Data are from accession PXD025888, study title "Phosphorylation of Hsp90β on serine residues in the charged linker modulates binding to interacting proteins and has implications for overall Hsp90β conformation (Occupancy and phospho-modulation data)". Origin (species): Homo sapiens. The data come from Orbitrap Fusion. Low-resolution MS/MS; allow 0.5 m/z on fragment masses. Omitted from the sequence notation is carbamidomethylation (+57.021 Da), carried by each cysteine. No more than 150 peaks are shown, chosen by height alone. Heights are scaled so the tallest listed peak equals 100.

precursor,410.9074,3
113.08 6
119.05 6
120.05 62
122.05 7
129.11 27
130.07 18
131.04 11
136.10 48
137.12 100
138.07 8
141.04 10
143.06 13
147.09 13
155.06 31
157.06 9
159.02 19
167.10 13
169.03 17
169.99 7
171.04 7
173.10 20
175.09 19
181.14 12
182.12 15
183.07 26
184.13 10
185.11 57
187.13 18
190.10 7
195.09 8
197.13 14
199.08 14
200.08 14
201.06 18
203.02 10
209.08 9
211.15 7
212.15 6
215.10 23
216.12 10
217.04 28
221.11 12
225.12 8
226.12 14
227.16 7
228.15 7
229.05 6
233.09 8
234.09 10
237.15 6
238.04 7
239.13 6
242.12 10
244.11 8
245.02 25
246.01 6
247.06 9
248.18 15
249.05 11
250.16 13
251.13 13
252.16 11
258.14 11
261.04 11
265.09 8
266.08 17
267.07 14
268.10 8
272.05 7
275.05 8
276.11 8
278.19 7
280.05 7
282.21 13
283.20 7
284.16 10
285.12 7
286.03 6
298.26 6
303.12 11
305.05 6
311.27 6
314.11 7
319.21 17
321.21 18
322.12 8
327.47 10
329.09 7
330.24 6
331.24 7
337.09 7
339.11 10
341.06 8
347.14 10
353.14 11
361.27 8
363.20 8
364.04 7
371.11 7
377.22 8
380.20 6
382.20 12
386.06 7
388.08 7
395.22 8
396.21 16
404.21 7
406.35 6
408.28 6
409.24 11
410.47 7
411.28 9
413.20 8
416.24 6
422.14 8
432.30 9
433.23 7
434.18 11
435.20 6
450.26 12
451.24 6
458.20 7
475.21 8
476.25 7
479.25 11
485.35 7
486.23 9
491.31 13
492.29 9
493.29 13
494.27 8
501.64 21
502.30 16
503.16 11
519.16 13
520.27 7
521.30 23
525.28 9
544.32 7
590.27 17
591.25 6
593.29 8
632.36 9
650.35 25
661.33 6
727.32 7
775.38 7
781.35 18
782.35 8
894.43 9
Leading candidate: K[+8.0142]AEIMESIK[+8.0142]R[+10.0083] (98%)
Calculated mass: 1229.7012 Da
Cleavages seen: 6 of 9
From protein: Structural maintenance of chromosomes protein 1A (SMC1A, Q14683)
Species: Homo sapiens
Residues whose order the peaks leave open: K1-E3, S7-I8
Peak assignments: 185.11 (y1); 650.35 (y5); 521.30 (y4); 321.21 (y2); 781.35 (y6); 167.10 (y1-H2O); 450.26 (b4); 894.43 (y7); 782.35 (y6 isotope); 190.10 (b2-H2O); 337.09 (b3); 416.24 (y3-H2O)